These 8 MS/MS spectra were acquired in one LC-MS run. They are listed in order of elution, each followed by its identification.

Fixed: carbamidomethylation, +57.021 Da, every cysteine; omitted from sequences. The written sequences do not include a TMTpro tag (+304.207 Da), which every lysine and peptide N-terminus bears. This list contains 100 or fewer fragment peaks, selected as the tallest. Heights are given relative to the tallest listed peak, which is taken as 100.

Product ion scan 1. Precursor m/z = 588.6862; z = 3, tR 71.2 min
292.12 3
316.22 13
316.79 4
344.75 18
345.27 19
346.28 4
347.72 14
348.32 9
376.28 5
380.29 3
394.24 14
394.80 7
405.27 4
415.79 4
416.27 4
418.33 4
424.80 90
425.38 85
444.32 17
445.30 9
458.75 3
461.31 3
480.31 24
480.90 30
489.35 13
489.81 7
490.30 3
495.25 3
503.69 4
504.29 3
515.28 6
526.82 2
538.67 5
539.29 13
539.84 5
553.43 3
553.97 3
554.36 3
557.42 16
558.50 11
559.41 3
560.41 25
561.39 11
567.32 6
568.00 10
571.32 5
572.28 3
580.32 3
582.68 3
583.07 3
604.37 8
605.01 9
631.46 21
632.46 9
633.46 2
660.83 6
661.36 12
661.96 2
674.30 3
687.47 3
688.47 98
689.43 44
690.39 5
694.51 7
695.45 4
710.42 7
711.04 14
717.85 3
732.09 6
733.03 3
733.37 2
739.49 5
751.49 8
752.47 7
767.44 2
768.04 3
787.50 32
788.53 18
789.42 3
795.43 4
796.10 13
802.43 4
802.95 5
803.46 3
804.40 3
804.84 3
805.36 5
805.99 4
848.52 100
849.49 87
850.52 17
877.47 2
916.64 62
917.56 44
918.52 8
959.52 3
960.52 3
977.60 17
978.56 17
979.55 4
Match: LAAAGVEPGHLVGIR (prob. 99%)
PTMs: only the fixed ones; Observed mass: 1763.037 Da; Residues whose order the peaks leave open: G13-R15
Identified fragments: y3+ at 345.27 | y6++ at 347.72 | y7++ at 376.28 | b1+ at 418.33 | y8++ at 424.80 | y4+ at 444.32 | y9-H2O++ at 480.31 | b2+ or y9++ at 489.35 | y5+ at 557.42 | b3+ at 560.41 | b3+ M+1 at 561.39 | y11++ at 567.32 | b4+ at 631.46 | b4+ M+1 at 632.46 | b5+ at 688.47 | b5+ M+1 at 689.43 | y6+ at 694.51 | y6+ M+1 at 695.45 | y7+ at 751.49 | b6+ at 787.50 | b6+ M+1 at 788.53 | y8+ at 848.52 | b7+ at 916.64 | b7+ M+1 at 917.56 | y9+ at 977.60

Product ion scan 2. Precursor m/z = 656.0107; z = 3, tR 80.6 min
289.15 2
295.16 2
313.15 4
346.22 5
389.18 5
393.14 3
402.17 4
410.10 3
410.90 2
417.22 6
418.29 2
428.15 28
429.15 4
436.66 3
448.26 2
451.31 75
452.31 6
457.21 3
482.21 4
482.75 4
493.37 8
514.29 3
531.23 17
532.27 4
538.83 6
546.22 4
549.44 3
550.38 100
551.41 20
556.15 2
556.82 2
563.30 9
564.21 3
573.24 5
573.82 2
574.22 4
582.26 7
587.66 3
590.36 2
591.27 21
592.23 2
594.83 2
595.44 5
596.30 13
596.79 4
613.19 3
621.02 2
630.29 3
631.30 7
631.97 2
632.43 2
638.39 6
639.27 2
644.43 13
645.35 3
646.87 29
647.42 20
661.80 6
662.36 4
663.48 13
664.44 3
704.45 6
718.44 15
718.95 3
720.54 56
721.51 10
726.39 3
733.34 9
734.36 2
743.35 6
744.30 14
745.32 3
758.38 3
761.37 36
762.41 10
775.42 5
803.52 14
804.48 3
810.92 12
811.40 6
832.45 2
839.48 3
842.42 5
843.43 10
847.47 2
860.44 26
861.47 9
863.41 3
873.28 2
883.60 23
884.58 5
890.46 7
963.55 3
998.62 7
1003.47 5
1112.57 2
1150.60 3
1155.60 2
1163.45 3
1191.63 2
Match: IATNVCLDMLNAGNR (prob. 90%)
PTMs: only the fixed ones; Observed mass: 1965.010 Da; Residues whose order the peaks leave open: I1-T3, N14-R15
Identified fragments: y2+ at 289.15 | y3+ at 346.22 | y4+ at 417.22 | y5+ at 531.23 | y5+ M+1 at 532.27 | b3+ at 590.36 | b8++ at 596.30 | y6+ at 644.43 | y6+ M+1 at 645.35 | b4+ at 704.45 | b10++ at 718.44 | b5+ at 803.52 | b5+ M+1 at 804.48 | b12++ at 810.92 | y8+ at 890.46 | b6+ at 963.55 | y9+ at 1003.47 | b8+ at 1191.63

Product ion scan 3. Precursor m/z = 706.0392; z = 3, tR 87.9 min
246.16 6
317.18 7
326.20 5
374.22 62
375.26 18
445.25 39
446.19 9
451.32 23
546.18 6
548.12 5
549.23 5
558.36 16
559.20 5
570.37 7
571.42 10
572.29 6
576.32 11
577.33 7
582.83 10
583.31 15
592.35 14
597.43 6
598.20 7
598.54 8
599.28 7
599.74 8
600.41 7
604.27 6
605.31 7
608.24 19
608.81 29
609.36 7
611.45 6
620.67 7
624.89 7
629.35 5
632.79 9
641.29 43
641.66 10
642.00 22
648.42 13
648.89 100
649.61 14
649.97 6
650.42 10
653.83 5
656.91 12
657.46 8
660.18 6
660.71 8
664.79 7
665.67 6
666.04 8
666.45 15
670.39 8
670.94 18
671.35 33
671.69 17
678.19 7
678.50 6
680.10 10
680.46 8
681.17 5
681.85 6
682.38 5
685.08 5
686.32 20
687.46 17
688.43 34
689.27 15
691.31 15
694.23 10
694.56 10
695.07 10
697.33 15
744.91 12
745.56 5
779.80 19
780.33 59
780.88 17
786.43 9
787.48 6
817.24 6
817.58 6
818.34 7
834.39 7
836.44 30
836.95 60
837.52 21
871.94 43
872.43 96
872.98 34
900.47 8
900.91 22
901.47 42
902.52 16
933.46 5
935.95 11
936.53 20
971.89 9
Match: VGDPLDPATEMGALAGAAR (prob. 90%)
PTMs: only the fixed ones; Observed mass: 2115.096 Da; Residues whose order the peaks leave open: V1-D3, P4-L5, P7-M11, A18-R19
Identified fragments: y2+ at 246.16 | y3+ at 317.18 | y4+ at 374.22 | y4+ M+1 at 375.26 | y5+ at 445.25 | y5+ M+1 at 446.19 | y6+ at 558.36 | y6+ M+1 at 559.20 | b3+ at 576.32 | y13++ at 608.24 | y7+ at 629.35 | b10-H2O++ at 641.29 | y14++ at 666.04 | y8+ at 686.32 | b13++ at 780.33 | b5+ at 786.43 | b14++ at 836.44 | b15++ at 872.43 | b16++ at 900.47 | b6+ at 901.47 | b6+ M+1 at 902.52 | b17++ at 935.95

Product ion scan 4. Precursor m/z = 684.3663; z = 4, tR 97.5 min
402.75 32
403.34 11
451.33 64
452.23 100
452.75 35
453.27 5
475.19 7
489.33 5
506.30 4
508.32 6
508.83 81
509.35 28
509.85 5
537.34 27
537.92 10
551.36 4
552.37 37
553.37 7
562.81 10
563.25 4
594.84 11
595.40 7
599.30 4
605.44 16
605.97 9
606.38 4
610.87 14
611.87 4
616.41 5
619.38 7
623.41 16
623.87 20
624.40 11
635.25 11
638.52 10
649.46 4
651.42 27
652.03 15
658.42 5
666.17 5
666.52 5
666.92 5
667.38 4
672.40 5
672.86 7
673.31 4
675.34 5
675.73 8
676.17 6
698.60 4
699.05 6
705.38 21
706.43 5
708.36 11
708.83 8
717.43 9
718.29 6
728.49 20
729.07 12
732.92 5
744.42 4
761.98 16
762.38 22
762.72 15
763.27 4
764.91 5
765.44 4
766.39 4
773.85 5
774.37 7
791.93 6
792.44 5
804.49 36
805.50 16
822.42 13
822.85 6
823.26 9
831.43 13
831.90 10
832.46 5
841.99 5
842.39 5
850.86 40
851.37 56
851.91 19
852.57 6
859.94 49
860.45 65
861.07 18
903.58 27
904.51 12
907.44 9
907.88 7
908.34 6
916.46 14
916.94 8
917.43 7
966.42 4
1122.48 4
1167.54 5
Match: DADVVVLGDINDFEFSAATK (prob. 99%)
PTMs: only the fixed ones; Observed mass: 2733.436 Da; Residues whose order the peaks leave open: D1-V4, D9-I10, N11-A17
Identified fragments: b5++ at 402.75 | y1+ at 451.33 | b6++ at 452.23 | b7++ at 508.83 | y2+ at 552.37 | y2+ M+1 at 553.37 | y3-H2O+ at 605.44 | y3+ at 623.41 | b10++ at 651.42 | b4+ at 705.38 | b4+ M+1 at 706.43 | b11++ or y10-H2O++ at 708.36 | y10++ at 717.43 | b5+ at 804.49 | b5+ M+1 at 805.50 | y12++ at 831.43 | y13++ at 859.94 | b6+ at 903.58 | b6+ M+1 at 904.51 | y14++ at 916.46

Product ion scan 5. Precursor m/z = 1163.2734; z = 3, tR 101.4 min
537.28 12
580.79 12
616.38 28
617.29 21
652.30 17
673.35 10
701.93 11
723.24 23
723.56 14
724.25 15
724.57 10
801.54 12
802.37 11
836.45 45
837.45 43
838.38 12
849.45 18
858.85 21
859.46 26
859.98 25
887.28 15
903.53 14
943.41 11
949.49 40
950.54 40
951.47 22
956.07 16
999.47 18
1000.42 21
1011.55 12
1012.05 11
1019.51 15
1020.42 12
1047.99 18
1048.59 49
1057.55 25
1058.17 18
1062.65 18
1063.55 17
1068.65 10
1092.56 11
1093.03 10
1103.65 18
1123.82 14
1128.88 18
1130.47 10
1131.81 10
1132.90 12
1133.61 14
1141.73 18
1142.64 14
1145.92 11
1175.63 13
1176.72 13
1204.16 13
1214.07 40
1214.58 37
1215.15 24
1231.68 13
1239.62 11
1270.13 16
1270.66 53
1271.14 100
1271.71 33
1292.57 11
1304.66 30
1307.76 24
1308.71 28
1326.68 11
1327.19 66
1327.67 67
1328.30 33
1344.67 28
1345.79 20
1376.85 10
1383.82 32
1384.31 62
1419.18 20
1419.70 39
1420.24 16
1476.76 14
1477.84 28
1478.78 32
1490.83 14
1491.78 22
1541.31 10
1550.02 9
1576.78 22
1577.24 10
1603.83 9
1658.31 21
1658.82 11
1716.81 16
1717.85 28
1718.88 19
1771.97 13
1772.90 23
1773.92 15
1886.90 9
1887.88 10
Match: HFSQVGAEAIGAEDPALDAELIILADQAYR (prob. 99%)
PTMs: only the fixed ones; Observed mass: 3486.798 Da; Residues whose order the peaks leave open: H1-V5, G6-E8, G11-E13, P15-A16, D18-A19, Q27-R30
Identified fragments: y4+ at 537.28 | b8++ at 580.79 | b9++ at 616.38 | y5+ at 652.30 | y6+ at 723.24 | b13++ at 801.54 | y7+ at 836.45 | b14++ at 858.85 | b5+ at 903.53 | b6-NH3+ or b16++ at 943.41 | y8+ at 949.49 | b17++ or y18-H2O++ at 999.47 | y9+ at 1062.65 | b19++ at 1092.56 | y10+ at 1175.63 | b21++ at 1214.07 | b9-NH3+ at 1214.58 | b9+ at 1231.68 | b22++ at 1270.13 | y11+ at 1304.66 | b23++ at 1327.19 | b10-NH3+ at 1327.67 | b10+ at 1344.67 | b10+ M+1 at 1345.79 | y13+ at 1490.83 | y14+ at 1603.83 | b14+ at 1716.81 | y16+ at 1771.97 | y17+ at 1886.90 | y17+ M+1 at 1887.88

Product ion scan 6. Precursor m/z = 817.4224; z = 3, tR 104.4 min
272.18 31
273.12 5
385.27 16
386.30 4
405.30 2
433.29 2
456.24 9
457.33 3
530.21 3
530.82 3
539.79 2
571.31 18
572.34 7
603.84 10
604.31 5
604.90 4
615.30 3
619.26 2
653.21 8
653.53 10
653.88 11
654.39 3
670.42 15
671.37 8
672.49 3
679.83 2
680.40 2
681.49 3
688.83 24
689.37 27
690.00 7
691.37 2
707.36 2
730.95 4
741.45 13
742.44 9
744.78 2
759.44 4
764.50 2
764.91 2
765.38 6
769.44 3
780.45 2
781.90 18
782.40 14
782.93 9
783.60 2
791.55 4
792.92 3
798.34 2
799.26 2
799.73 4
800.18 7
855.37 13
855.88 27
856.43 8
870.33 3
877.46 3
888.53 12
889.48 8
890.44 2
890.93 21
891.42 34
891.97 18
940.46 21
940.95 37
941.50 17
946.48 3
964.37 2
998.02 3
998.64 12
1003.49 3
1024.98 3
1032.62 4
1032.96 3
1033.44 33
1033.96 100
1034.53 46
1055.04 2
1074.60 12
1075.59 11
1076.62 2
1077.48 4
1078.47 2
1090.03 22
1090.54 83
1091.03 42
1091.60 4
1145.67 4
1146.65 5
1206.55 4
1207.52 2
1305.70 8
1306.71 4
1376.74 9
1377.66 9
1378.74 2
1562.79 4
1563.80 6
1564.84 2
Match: VNDDESLEVAWFAVDALPR (prob. 90%)
PTMs: only the fixed ones; Observed mass: 2449.245 Da; Residues whose order the peaks leave open: V1-E5, S6-L7, P18-R19
Identified fragments: y2+ at 272.18 | y3+ at 385.27 | y3+ M+1 at 386.30 | y4+ at 456.24 | y4+ M+1 at 457.33 | y5+ at 571.31 | y5+ M+1 at 572.34 | b8++ at 603.84 | b3-H2O+ at 615.30 | b9++ at 653.53 | y6+ at 670.42 | b10-H2O++ at 679.83 | b10++ at 688.83 | y7+ at 741.45 | b11++ at 781.90 | b12++ at 855.88 | b5+ at 877.46 | y8+ at 888.53 | y8+ M+1 at 889.48 | b13++ at 891.42 | b14++ at 940.95 | b6-H2O+ at 946.48 | b15++ at 998.02 | b16++ at 1033.96 | y9+ at 1074.60 | b7+ at 1077.48 | b7+ M+1 at 1078.47 | b17++ at 1090.54 | y10+ at 1145.67 | b8+ at 1206.55 | b8+ M+1 at 1207.52 | b9+ at 1305.70 | b9+ M+1 at 1306.71 | b10+ at 1376.74 | b10+ M+1 at 1377.66 | b11+ at 1562.79

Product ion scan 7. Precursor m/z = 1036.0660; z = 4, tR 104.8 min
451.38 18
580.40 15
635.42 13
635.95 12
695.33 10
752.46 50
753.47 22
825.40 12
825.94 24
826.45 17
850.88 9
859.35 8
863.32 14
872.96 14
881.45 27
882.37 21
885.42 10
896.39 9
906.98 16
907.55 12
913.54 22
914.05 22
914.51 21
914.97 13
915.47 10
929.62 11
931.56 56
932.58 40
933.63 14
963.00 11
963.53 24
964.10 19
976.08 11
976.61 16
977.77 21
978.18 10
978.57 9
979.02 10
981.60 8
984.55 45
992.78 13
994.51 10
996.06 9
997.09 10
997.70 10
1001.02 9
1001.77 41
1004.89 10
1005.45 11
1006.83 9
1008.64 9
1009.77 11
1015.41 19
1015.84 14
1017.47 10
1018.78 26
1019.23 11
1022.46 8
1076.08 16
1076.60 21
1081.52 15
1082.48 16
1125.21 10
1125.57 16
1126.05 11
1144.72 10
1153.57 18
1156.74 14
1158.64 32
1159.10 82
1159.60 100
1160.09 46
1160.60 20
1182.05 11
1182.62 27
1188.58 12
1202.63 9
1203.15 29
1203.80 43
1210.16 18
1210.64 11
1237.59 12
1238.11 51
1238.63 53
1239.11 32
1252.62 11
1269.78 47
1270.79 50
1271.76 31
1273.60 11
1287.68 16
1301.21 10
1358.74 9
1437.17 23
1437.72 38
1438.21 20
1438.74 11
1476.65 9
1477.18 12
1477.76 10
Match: LSVVDLPQLPETAGTPNLSGGAPVSELLSLEGDEK (prob. 90%)
PTMs: only the fixed ones; Observed mass: 4140.235 Da; Residues whose order the peaks leave open: L1-L6, P7-Q8, P10-A13, G14-T15, P16-N17, L18-L28
Identified fragments: y1+ at 451.38 | y2+ at 580.40 | y3+ at 695.33 | y4+ at 752.46 | y4+ M+1 at 753.47 | y5+ at 881.45 | b6-H2O+ or b15++ at 913.54 | b6+ at 931.56 | b6+ M+1 at 932.58 | y6+ at 994.51 | b17++ at 1019.23 | y7+ at 1081.52 | b8+ at 1156.74 | y20++ at 1159.10 | y22++ at 1238.11 | b9+ at 1269.78

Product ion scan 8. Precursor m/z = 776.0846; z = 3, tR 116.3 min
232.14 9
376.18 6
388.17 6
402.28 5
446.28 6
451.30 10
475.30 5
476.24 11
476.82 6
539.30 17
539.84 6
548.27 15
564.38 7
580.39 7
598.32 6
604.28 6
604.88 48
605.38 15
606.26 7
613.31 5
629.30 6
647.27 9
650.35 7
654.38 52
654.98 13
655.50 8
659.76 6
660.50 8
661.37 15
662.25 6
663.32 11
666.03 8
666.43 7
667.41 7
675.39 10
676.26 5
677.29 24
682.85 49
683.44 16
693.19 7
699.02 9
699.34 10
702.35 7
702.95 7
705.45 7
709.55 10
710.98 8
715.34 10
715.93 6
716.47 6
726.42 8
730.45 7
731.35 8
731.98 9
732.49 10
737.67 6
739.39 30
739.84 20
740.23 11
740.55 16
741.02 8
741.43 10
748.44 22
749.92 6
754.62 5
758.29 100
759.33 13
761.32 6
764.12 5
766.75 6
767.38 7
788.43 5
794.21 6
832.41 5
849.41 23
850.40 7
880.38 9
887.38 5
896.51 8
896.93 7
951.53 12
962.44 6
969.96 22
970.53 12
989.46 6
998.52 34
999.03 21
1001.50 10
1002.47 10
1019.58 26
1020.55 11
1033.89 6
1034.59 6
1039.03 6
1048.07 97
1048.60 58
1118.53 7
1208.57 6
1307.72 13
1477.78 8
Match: AVGQGYASGLVGIAQDFGVNV (prob. 90%)
PTMs: only the fixed ones; Observed mass: 2325.232 Da; Residues whose order the peaks leave open: G3-Q4, G5-Y6, S8-L10, A14-Q15, N20-V21
Identified fragments: y2+ at 232.14 | b1+ at 376.18 | y4+ at 388.17 | b2+ at 475.30 | b10++ at 604.88 | y6+ at 650.35 | b11++ at 654.38 | b4+ at 660.50 | b12++ at 682.85 | b5-H2O+ at 699.34 | b13++ at 739.39 | y7-NH3+ at 761.32 | y8-NH3+ at 832.41 | y8+ at 849.41 | y8+ M+1 at 850.40 | b6+ at 880.38 | b16++ at 896.51 | b7+ at 951.53 | y9+ at 962.44 | b17++ at 969.96 | b18++ at 998.52 | y10-NH3+ at 1002.47 | y10+ at 1019.58 | b19++ at 1048.07 | y11+ at 1118.53 | b10+ at 1208.57 | b11+ at 1307.72 | b13+ at 1477.78

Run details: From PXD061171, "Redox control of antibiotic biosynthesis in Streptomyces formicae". Taxon: Streptomyces formicae. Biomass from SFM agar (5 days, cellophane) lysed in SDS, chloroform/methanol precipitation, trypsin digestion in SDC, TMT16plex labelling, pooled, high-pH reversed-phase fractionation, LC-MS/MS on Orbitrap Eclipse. Experimental condition: material: whole-cell biomass; medium: SFM agar; time: 5 days growth. The peptides result from digestion with trypsin. Mass spectrometer: Orbitrap Eclipse. Fragmentation method: CID. Fragments were measured at unit resolution, so match them within 0.5 m/z.